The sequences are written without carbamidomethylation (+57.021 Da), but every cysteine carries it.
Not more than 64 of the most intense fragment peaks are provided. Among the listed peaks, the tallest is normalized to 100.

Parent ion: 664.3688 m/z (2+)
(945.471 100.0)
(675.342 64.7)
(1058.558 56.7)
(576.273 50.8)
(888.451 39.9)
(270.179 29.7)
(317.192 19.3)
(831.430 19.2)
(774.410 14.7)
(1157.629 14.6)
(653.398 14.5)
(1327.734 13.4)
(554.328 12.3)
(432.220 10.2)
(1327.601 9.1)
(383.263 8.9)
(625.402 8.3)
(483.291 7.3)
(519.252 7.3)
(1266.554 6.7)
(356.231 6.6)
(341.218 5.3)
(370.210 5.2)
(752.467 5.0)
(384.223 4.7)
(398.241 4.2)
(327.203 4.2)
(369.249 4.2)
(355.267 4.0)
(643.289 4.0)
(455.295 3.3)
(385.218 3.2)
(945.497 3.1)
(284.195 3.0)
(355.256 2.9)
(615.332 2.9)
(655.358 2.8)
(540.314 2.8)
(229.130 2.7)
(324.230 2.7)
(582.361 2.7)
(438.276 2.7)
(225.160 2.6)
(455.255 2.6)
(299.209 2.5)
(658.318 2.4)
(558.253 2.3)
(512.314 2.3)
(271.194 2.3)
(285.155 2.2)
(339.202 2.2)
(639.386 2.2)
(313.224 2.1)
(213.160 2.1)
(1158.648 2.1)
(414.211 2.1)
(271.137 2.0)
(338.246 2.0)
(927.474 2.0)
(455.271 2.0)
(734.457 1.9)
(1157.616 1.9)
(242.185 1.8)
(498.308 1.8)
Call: VAVLGGGVVGSN(+0.98)AAR (prob. 99%)
Modifications: deamidation on N12
Chemical formula: C56H98N18O19
Calculated monoisotopic mass: 1326.7256 Da
Intensity explained: 82%
Cleavages seen: 11 of 14
Source protein: Alanine dehydrogenase (CCNA_03689, A0A0H3CC84)
Neutral mass: 1326.723 Da
Peak labels:
317.192	y3
432.220	y4
519.252	y5
576.273	y6
675.342	y7
774.410	y8
831.430	y9
888.451	y10
945.471	y11
1058.558	y12
1157.629	y13
270.179	b3
383.263	b4
554.328	b7
653.398	b8
752.467	b9
229.130	y2-NH3
414.211	y4-H2O
658.318	y7-NH3
734.457	b9-H2O
242.185	a3
625.402	a8
655.358	parent-H2O^2
1327.734	parent
213.160	internal VL
284.195	internal AVL
285.155	internal LGGG
327.203	internal VLGG
341.218	internal AVLG

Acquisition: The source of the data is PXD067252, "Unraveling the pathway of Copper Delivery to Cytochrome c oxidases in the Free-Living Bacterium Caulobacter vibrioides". The sample was prepared from Caulobacter vibrioides NA1000. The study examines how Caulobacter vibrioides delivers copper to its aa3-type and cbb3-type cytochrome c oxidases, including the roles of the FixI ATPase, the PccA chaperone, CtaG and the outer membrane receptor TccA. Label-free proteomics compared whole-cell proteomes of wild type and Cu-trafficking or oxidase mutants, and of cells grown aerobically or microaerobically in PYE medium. Experimental condition: strain: NA1000; material: whole cells. The proteins underwent trypsin digestion. Note that the instrument was timsTOF Pro.